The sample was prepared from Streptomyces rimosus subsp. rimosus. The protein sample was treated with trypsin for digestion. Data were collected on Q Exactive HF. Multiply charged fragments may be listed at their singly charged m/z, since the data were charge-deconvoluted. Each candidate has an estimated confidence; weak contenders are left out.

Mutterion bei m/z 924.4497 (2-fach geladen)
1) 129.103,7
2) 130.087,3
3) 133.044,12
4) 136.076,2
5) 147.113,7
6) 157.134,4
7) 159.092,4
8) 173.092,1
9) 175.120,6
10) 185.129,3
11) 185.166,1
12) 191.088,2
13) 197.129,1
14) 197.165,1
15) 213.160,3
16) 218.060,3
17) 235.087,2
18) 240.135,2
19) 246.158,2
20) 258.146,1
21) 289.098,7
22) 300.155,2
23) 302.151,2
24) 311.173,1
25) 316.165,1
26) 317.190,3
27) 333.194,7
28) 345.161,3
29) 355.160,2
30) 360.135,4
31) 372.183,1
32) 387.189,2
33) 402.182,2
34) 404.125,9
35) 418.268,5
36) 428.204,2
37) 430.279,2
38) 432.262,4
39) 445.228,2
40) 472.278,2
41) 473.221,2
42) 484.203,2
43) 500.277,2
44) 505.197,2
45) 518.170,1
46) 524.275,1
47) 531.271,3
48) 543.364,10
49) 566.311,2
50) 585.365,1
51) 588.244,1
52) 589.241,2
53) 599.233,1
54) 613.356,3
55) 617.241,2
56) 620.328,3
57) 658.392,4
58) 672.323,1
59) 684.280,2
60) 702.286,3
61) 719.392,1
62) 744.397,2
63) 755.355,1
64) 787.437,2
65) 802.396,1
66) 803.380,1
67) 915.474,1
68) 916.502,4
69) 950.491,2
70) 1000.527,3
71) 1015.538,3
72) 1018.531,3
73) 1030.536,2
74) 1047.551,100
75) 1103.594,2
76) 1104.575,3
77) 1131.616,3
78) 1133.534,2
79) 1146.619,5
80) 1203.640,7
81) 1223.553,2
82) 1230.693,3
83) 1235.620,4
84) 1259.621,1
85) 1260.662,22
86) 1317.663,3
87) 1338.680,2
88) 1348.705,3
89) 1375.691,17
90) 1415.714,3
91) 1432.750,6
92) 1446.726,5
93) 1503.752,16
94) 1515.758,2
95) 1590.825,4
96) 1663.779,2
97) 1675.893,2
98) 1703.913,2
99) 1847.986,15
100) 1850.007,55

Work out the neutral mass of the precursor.
Evaluating 2 × (m/z − 1.00728) gives 1846.885 Da.

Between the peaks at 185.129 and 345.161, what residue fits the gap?
The spacing of 160.032 matches cysteine (C) with carbamidomethylation, whose residue mass is 160.031.

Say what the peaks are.
y1 = 175.12 | y2 = 246.16 | y4 = 430.28 | y5 = 543.36 | y6 = 658.39 | y7 = 787.44 | y8 = 950.49 | y9 = 1047.55 | y9 2+ = 524.28 | y10 = 1146.62 | y11 = 1203.64 | y12 = 1260.66 | y13 = 1375.69 | y14 = 1446.73 | y15 = 1503.75 | y16 = 1663.78 | b2 = 185.13 | b3 = 345.16 | b4 = 402.18 | b5 = 473.22 | b6 = 588.24 | b8 = 702.29 | b8-H2O = 684.28 | a2 = 157.13 | internal VP = 197.13 | internal C[Carbamidomethyl]G = 218.06 | internal C[Carbamidomethyl]GA = 289.10 | internal GGVP = 311.17 | internal C[Carbamidomethyl]GAD = 404.13 | internal PYED = 505.20 | imm(C(cam)) = 133.04 | imm(Y) = 136.08

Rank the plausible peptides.
ALC[Carbamidomethyl]GADGGVPYEDLLAAR
Conf.: almost certain

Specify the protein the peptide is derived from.
D-alanyl-D-alanine-carboxypeptidase/endopeptidase AmpH (ampH2, A0ABY3ZBN5), residues 184 to 201.

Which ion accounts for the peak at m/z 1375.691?
The peak at m/z 1375.691 is the ion y13, which here means the last 13 residues (DGGVPYEDLLAAR), charge 1+.